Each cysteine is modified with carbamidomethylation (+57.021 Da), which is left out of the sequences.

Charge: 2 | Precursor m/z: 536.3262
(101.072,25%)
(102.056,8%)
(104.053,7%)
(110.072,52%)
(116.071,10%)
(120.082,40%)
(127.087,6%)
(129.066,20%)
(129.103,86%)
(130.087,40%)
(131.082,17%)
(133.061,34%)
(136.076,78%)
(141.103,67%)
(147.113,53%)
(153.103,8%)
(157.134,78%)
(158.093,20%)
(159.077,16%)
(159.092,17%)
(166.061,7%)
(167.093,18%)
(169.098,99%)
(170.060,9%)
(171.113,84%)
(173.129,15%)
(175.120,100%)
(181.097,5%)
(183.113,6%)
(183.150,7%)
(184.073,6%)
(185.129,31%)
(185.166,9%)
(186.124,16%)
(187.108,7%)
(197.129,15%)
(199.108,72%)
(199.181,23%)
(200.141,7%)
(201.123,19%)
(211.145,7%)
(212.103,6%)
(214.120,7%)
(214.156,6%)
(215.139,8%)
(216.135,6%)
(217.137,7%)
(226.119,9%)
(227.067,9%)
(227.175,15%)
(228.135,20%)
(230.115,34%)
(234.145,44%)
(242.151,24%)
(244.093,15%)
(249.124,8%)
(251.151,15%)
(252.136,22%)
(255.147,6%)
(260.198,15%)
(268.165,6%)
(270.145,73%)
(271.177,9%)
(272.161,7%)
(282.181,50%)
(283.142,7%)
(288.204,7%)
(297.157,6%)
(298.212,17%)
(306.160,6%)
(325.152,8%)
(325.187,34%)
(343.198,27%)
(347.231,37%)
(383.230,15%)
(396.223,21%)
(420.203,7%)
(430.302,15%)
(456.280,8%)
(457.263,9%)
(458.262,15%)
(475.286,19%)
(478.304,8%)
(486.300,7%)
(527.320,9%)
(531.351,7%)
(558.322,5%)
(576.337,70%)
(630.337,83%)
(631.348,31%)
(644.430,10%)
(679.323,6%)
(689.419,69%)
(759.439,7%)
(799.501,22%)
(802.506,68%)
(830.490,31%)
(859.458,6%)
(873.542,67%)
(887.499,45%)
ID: TPALITQLSK
Assignment confidence: very high, 99%
Other contenders: none
Molecular formula: C48H86N12O15 | Monoisotopic mass: 1070.6336 Da | Error: +4.0 ppm | Intensity explained: 43% | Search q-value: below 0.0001 | Residues whose order the peaks leave open: T1-P2
Fragment ions:
* 147.11 = y1
* 234.15 = y2
* 347.23 = y3
* 475.29 = y4
* 576.34 = y5
* 689.42 = y6
* 802.51 = y7
* 873.54 = y8
* 199.11 = b2
* 270.15 = b3
* 383.23 = b4
* 129.10 = y1-H2O
* 130.09 = y1-NH3
* 216.14 = y2-H2O
* 458.26 = y4-NH3
* 558.32 = y5-H2O
* 181.10 = b2-H2O
* 252.14 = b3-H2O
* 478.30 = b5-H2O
* 171.11 = a2
* 242.15 = a3
* 527.32 = precursor-H2O^2
* 282.18 = internal PAL
* 298.21 = internal ALI
* 325.19 = internal ITQ-H2O
* 343.20 = internal ITQ
* 456.28 = internal LITQ
* 101.07 = Q immonium

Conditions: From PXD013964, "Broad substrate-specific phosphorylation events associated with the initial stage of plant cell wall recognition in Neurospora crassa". The sample was taken from Neurospora crassa. Recorded for this sample: strain: FGSC 2489; genotype: wild type; medium: Vogel's salts, pre-grown on 2% sucrose; treatment: cellobiose; dose: 0.5%; time: 2 minute. The peptides result from digestion with trypsin. MS used: Q Exactive.